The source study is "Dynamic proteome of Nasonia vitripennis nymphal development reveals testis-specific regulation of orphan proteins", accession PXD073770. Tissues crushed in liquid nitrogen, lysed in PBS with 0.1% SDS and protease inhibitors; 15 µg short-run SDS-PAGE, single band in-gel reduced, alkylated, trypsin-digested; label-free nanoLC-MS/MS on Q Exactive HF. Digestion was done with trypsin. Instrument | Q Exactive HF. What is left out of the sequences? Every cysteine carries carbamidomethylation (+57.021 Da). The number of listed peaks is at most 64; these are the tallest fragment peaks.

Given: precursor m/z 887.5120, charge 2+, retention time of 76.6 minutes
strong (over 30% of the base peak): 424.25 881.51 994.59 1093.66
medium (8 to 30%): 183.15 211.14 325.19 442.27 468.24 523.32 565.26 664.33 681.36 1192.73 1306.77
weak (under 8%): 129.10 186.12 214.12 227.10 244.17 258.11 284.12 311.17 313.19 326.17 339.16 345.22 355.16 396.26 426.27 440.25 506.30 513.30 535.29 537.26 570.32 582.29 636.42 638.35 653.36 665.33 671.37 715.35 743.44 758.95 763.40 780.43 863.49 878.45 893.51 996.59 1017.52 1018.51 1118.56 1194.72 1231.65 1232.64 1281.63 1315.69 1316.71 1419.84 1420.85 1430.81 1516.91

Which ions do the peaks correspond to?
y2 +PK at 244.17, y4 +PT at 442.27, y5 +A at 513.30, y6 +G at 570.32, y7 +T at 671.37, y9 +PI at 881.51, y10 +I at 994.59, y11 +V at 1093.66, y12 +V at 1192.73, y13 +N at 1306.77, y15 +PI at 1516.91, y15^2 at 758.95, b3 +AGE at 258.11, b4 +P at 355.16, b5 +I at 468.24, b6 +N at 582.29, b7 +V at 681.36, b8 +V at 780.43, b9 +I at 893.51, y1-H2O at 129.10, y4-H2O at 424.25, y7-H2O at 653.36, y9-H2O at 863.49, b6-NH3 at 565.26, b7-NH3 at 664.33, b8-NH3 at 763.40, a5 at 440.25, internal PI-CO at 183.15, internal NV-CO at 186.12, internal PI at 211.14, internal NV at 214.12, internal EP at 227.10, internal GEP at 284.12, internal NVV at 313.19, internal PIN at 325.19, internal PINVV at 523.32

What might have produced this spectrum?
AGEPINVVIPITGAPTPK
Estimated confidence: 99%
Also possible: n/a

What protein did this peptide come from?
non-specific serine/threonine protein kinase (A0A7M7T6N7), residues 6634 to 6651 (not unique: other genes encoding it, 9).

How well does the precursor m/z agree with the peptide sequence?
We calculate m/z 887.5091, so the error is +3.3 ppm.